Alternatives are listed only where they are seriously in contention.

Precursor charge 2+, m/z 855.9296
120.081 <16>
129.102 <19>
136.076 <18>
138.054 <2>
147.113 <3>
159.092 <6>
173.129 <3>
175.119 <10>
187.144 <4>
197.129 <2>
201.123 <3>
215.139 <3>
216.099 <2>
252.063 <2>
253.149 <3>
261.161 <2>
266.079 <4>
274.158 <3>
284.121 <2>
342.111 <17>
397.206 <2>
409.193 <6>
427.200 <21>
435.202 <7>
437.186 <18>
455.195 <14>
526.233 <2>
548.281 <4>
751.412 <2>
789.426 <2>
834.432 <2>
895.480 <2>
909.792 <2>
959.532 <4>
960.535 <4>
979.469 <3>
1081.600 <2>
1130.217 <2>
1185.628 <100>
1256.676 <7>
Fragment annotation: y(1) at 175.119; y(3) at 435.202; y(4) at 548.281; y(6) at 789.426; y(8) at 959.532; y(10) at 1185.628; y(11) at 1256.676; b(3) at 342.111; b(4) at 455.195; b(5) at 526.233; b(4)-H2O at 437.186; a(4) at 427.200; int TL-CO at 187.144; int TL-H2O at 197.129; int TL at 215.139; int PEGL at 397.206; y(8) iso1 at 960.535
Call: C[+39.9949]PTLAPEGLQIIMER
Match confidence: 70%
Other candidates: another sequence or form 30%

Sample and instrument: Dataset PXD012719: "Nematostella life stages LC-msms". The sample was sourced from Nematostella vectensis. The enzyme used for digestion was trypsin. Spectrometer: Q Exactive. Fragment m/z values are singly charged equivalents where a charge could be assigned, and as recorded otherwise.